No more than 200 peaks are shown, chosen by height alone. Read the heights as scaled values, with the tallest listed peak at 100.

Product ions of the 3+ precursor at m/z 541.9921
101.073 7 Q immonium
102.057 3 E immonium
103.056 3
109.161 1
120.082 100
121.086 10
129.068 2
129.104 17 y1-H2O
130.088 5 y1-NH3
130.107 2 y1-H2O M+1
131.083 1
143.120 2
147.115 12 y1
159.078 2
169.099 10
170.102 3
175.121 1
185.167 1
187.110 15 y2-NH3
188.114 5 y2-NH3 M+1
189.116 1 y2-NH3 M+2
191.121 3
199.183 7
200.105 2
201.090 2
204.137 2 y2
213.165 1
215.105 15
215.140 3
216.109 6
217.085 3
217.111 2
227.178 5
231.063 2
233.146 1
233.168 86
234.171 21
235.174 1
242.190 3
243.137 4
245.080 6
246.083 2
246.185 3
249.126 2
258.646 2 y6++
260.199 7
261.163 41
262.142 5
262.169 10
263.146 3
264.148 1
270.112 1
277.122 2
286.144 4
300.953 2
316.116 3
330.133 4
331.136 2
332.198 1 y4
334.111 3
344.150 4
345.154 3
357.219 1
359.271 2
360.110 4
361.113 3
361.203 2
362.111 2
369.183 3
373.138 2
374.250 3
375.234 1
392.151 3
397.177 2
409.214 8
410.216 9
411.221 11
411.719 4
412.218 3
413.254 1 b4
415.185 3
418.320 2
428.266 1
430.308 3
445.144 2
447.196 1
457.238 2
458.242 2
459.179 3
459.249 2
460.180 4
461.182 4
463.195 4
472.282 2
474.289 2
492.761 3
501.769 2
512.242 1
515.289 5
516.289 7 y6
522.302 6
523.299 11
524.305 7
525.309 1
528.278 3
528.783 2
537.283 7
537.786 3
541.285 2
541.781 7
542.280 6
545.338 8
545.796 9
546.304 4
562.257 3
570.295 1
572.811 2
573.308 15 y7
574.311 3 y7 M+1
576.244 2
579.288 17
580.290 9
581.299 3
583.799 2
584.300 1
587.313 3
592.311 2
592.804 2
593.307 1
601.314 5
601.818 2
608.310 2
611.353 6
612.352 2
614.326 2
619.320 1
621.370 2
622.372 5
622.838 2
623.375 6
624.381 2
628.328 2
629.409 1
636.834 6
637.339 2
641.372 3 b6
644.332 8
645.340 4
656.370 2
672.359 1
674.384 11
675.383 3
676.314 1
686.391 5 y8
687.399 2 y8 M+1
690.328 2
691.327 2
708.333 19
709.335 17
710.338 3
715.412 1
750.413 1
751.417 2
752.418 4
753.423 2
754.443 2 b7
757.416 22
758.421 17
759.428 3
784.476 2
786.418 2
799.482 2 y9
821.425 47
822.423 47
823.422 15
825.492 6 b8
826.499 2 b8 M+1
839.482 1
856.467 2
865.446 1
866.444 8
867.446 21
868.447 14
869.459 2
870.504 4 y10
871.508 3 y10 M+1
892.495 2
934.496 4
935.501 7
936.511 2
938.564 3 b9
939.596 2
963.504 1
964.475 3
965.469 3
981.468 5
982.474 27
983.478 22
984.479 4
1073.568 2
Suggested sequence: VKQGEVIAILGPSGAGK, probability 0.90
Monoisotopic mass: 1622.9356 Da
Precursor mass error: +11.6 ppm
Intensity explained: 11%
Backbone bonds with an ion: 10 of 16
Protein: Amino acid ABC transporter ATP-binding protein (KII88_04520, A0AB35FYN9)
Location: 27-43
Organism: Leuconostoc gelidum
Neutral mass: 1622.954 Da
Likely co-fragmented peptide: KLTEDKAESAQAAFEDAVIK, 4+, precursor 541.79. Ions: b2 = 242.190, y2 = 260.199, y3 = 359.271, y4 = 430.308, b4 = 472.282, y5 = 545.338, b5 = 587.313, y6 = 674.384, b6 = 715.412

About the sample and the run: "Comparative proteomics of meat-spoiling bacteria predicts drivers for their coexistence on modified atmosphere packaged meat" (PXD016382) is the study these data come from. Recorded for this sample: material: bacterial cells; medium: meat simulation medium; time: exponential growth phase. Cleavage enzyme: trypsin. Mass spectrometer: Q Exactive HF-X. Fragmentation method: HCD.